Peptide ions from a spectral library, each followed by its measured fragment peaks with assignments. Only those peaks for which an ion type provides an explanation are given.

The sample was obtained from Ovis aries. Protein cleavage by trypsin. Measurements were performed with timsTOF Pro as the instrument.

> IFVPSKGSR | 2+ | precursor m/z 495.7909
261.160	90	b2
534.299	44	y5
730.426	100	y7
877.489	13	y8
Est. probability: 99%

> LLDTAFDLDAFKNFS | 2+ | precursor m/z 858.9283
342.204	100	b3
401.204	58	int LDTA
443.253	24	b4
477.249	22	y4-H2O
495.257	67	y4
642.327	22	y5
643.342	32	b6-H2O
797.902	22	b14-NH3^2
806.411	23	b14^2
828.391	48	y7
941.486	24	y8
1056.501	42	y9
1490.682	31	y13
Est. probability: 99%

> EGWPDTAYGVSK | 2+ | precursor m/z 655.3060
314.135	6	int PDT
333.217	4	y3
373.151	10	b3
390.237	10	y4
393.180	5	int TAYG
469.234	100	y9^2
535.283	6	y5-H2O
548.237	4	int PDTAY
553.298	16	y5
562.268	7	y10^2
624.334	13	y6
840.407	20	y8
937.464	84	y9
Est. probability: 99%

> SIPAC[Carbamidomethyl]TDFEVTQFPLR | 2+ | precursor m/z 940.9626
298.175	2	b3
329.128	7	int PAC[Carbamidomethyl]
385.259	8	y3
430.176	4	int PAC[Carbamidomethyl]T
514.314	2	y4-H2O
532.324	19	y4
545.204	16	int PAC[Carbamidomethyl]TD
660.384	6	y5
692.270	6	int PAC[Carbamidomethyl]TDF
745.307	3	b7
747.855	2	y12-H2O^2
756.862	2	y12^2
761.434	18	y6
831.895	3	y14-H2O^2
832.399	4	y14-NH3^2
840.908	100	y14^2
860.496	4	y7
931.953	3	precursor-H2O^2
989.535	5	y8
1136.622	5	y9
1251.647	2	y10
1352.687	4	y11
1353.693	4	y11 13C
1496.684	2	b13
1680.809	2	y14
Est. probability: 99%